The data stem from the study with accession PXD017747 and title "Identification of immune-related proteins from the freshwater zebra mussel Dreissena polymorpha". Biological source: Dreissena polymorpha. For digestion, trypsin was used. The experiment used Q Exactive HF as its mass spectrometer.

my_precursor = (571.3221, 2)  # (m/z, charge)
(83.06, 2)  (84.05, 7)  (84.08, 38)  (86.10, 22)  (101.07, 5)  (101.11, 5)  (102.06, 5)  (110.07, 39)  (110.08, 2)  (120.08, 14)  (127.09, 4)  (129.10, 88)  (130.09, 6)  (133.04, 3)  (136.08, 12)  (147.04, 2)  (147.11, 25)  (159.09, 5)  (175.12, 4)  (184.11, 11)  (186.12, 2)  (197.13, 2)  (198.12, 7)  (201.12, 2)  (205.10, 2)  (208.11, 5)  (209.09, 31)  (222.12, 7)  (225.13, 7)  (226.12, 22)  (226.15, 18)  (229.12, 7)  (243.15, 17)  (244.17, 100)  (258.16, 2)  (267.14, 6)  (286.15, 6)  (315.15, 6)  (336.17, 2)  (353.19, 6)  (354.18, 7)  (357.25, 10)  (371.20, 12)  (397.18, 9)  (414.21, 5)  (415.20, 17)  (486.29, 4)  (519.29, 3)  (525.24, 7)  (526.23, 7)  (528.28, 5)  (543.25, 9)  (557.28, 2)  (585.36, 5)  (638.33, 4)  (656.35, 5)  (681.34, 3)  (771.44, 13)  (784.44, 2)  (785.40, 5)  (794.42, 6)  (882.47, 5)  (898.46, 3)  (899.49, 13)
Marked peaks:
- 147.11: y1
- 244.17: y2
- 357.25: y3
- 486.29: y4
- 585.36: y5
- 771.44: y6
- 899.49: y7
- 243.15: b2
- 371.20: b3
- 557.28: b4
- 656.35: b5
- 785.40: b6
- 898.46: b7
- 129.10: y1-H2O
- 130.09: y1-NH3
- 226.15: y2-H2O
- 882.47: y7-NH3
- 225.13: b2-H2O
- 226.12: b2-NH3
- 353.19: b3-H2O
- 354.18: b3-NH3
- 201.12: internal-VE-CO
- 229.12: internal-VE
- 258.16: internal-WV-CO
- 286.15: internal-WV
- 315.15: internal-QW
- 397.18: internal-WVE-H2O
- 414.21: internal-QWV
- 415.20: internal-WVE
- 528.28: internal-WVEI
- 543.25: internal-QWVE
- 84.05: Imm-E-H2O
- 84.08: Imm-K-NH3
- 86.10: Imm-L/I
- 101.07: Imm-Q
- 101.11: Imm-K
- 102.06: Imm-E
- 159.09: Imm-W
Likeliest peptide: NKQWVEIPK [confident]
Mods: none | Molecular formula: C53H84N14O14 | Theoretical neutral mass: 1140.6291 Da | Error: +0.4 ppm | Explained intensity: 74% | Bond coverage: 7 of 8 | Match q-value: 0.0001 | Source protein: Sushi, von Willebrand factor type A, EGF and pentraxin domain-containing protein 1 (DPMN_153624, A0A9D4J685) | Residues: 251-259 | Observed mass: 1140.630 Da